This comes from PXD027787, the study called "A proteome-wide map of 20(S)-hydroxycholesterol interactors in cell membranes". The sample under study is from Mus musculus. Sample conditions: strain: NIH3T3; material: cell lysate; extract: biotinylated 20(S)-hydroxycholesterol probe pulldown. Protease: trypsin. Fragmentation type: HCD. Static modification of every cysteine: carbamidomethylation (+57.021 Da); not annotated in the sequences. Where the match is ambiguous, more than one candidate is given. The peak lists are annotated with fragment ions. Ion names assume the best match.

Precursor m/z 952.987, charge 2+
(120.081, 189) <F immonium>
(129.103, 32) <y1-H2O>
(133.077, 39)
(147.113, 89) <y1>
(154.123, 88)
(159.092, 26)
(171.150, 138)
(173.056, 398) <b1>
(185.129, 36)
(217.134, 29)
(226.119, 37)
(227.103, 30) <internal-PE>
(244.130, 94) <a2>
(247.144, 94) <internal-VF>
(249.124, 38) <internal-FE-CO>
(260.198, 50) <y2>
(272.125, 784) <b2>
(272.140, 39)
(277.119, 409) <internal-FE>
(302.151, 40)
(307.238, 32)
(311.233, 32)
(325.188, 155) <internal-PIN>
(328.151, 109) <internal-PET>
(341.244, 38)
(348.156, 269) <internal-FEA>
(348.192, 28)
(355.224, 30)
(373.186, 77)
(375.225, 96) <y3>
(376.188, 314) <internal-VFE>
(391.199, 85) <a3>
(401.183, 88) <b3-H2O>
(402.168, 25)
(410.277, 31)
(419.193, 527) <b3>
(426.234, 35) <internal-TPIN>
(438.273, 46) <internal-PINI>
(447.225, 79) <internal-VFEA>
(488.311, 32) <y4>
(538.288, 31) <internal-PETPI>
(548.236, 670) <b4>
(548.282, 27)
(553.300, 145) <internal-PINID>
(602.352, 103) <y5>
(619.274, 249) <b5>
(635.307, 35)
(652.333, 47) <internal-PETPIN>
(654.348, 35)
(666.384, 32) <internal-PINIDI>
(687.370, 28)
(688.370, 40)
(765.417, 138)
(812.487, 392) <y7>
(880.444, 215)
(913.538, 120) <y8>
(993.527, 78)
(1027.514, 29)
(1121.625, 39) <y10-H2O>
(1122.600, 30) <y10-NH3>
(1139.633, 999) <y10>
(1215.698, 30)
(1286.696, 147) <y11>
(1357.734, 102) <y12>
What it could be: {"(carb)-EVFEAFPETPINIDIK": "probable, 90%"}
PTMs: carbamylation on the N-terminus | Formula: C88H133N19O28 | Share of listed intensity explained: 83% | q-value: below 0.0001 | Order not shown by the fragments: P7-E8, P10-I11